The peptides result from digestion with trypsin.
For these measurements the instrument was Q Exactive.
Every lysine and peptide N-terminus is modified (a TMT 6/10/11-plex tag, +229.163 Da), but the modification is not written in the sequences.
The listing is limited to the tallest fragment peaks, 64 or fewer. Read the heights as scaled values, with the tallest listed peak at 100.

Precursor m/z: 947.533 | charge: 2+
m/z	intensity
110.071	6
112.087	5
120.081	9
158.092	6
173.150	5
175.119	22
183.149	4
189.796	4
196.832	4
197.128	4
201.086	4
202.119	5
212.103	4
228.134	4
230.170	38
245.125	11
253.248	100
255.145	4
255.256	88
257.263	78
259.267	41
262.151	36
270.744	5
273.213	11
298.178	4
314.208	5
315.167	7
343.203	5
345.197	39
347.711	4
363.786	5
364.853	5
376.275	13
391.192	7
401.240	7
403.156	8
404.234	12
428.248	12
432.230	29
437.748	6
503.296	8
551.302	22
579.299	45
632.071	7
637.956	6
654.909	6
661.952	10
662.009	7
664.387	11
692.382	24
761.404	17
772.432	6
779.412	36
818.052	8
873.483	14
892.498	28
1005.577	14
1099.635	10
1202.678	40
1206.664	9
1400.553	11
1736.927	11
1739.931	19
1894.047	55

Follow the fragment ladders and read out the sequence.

The precursor is at m/z 947.533, its charge is 2+, and its neutral mass is 1893.051 Da.

Stepping through the y ions from the C-terminus, beginning from water plus a proton (19.018):
y1 175.119: +156.101 = R
y2 262.151: +87.032 = S
y3 391.192: +129.041 = E
y? 1202.678: +811.486 = an unassigned stretch
Intact peptide (MH+) less the final y ion: 691.38 = an unassigned stretch

Beginning at a proton (1.007), read the b ions from the N-terminus:
b1 345.197: +344.190 = D with the terminal +229.16
b2 432.230: +87.033 = S
b3 579.299: +147.069 = F
b4 692.382: +113.083 = L/I
b5 779.412: +87.030 = S
b6 892.498: +113.086 = L/I
b7 1005.577: +113.079 = L/I
b9 1206.664: +201.087 = a gap consistent with N + S

From b 1206.664, y 391.192 and the neutral mass: 297.21 = an unassigned stretch

Result: DSFLSLL<201.087><297.21>ESR, incomplete where a mass is shown. Any L could be I.

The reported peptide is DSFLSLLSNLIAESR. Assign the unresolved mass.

The gap of 201.087 is SN, calculated 201.075.
The gap of 297.21 is LIA, calculated 297.205.
The peptide's calculated mass is 1893.041 Da.

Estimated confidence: 0.99
What each peak is: 112.087 imm R-NH3, 120.081 imm F, 158.092 y(1)-NH3, 175.119 y(1), 230.170 whole tag, 245.125 y(2)-NH3, 262.151 y(2), 314.208 LSL internal, 315.167 LSN internal, 345.197 b(1), 391.192 y(3), 401.240 SLLS internal, 404.234 a(2), 428.248 LLSN internal, 432.230 b(2), 551.302 a(3), 579.299 b(3), 664.387 a(4), 692.382 b(4), 761.404 b(5)-H2O, 779.412 b(5), 892.498 b(6), 1005.577 b(7), 1202.678 y(11), 1206.664 b(9), 1894.047 precursor